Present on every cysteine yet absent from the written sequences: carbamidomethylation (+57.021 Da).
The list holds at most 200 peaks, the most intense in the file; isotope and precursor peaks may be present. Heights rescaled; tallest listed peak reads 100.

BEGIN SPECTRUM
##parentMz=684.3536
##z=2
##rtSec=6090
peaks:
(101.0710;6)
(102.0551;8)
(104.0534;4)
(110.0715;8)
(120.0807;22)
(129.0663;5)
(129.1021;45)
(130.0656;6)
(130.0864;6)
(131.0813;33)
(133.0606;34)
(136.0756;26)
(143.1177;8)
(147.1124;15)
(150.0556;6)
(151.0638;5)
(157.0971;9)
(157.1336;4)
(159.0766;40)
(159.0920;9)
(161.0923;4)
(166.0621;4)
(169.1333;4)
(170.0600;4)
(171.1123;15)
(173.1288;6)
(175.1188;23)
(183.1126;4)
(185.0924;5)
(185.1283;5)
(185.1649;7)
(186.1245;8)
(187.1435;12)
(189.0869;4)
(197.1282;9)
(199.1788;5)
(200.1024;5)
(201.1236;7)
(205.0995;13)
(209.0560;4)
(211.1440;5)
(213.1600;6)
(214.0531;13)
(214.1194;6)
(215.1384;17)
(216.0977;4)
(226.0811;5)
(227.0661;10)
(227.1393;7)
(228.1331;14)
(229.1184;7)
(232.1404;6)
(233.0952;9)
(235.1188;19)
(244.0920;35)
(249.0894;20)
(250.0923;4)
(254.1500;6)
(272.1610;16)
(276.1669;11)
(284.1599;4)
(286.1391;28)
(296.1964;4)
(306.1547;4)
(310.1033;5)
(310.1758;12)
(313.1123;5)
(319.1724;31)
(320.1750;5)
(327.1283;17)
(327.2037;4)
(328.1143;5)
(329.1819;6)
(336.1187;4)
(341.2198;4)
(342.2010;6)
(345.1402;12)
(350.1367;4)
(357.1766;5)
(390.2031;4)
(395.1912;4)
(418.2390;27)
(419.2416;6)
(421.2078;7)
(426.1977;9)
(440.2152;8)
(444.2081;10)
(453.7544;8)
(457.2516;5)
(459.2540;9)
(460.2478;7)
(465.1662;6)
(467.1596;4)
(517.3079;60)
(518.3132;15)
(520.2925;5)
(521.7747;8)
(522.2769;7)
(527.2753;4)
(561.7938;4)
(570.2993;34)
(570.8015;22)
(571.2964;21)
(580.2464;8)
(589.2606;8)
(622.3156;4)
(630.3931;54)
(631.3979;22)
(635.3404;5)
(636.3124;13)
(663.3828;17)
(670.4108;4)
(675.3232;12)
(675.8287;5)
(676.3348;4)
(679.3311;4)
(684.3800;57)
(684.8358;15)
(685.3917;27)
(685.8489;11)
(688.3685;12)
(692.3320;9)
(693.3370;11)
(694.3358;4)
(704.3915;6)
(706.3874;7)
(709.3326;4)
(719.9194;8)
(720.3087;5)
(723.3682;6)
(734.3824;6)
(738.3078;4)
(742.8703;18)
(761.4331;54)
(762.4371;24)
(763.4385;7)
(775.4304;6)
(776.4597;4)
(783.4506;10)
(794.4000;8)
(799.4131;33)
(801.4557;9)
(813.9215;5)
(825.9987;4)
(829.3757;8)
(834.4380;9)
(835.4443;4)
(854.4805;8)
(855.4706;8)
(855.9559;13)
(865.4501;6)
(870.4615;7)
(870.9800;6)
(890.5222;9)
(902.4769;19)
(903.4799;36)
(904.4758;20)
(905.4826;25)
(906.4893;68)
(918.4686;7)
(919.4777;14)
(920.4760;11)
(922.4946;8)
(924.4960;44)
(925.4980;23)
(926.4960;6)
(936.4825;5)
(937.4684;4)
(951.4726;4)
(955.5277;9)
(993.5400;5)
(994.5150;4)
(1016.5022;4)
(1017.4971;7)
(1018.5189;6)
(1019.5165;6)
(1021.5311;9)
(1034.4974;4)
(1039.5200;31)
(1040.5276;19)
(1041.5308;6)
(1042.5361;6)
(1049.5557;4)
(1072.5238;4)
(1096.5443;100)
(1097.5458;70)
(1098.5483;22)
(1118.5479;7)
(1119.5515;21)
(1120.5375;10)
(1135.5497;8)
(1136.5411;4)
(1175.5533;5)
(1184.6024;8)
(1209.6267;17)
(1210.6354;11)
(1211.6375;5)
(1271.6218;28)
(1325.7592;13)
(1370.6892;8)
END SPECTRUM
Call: SALGDYMIVVSGR (prob. 0.99)
PTMs: none; Calculated mass: 1366.6915 Da; Error: +0.8 ppm; Share of listed intensity explained: 39%; Stretches of unproven order: S1-A2
Fragment matches: y10 = 1096.5443, y10 isotope = 1097.5458, y8-H2O = 906.4893, y5 = 517.3079, y7 = 761.4331, y6 = 630.3931, y8 = 924.4960, b2 = 159.0766, a2 = 131.0813, y9 = 1039.5200, y3 = 319.1724, int LGD = 286.1391, y4 = 418.2390, imm Y = 136.0756, y7 isotope = 762.4371, y1 = 175.1188, y8 isotope = 925.4980, y10 2nd isotope = 1098.5483, y6 isotope = 631.3979, y9 isotope = 1040.5276, y11 = 1209.6267, b3 = 272.1610, y5 isotope = 518.3132, y11 isotope = 1210.6354, b5 = 444.2081, b5-H2O = 426.1977, b6-H2O = 589.2606, b11-H2O = 1118.5479, y7 2nd isotope = 763.4385, y2 = 232.1404, y4 isotope = 419.2416, y8 2nd isotope = 926.4960, y9 2nd isotope = 1041.5308, b4 = 329.1819, b3-H2O = 254.1500, y9 3rd isotope = 1042.5361, y3 isotope = 320.1750, y11 2nd isotope = 1211.6375, int ALGD = 357.1766, b7 = 738.3078, int GDYM = 467.1596, imm M = 104.0534, int GDY = 336.1187
Likely also present: TM(+15.99)TDPLGDMLTR (2+), giving b2 = 249.0894, y2 = 276.1669, b3 = 350.1367, b4 = 465.1662, y4 = 520.2925, y8 = 902.4769, y9 = 1017.4971

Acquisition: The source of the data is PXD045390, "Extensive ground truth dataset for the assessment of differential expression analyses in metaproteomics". Digest: trypsin. Mass spectrometer: Orbitrap Exploris 480. Fragmentation method: HCD.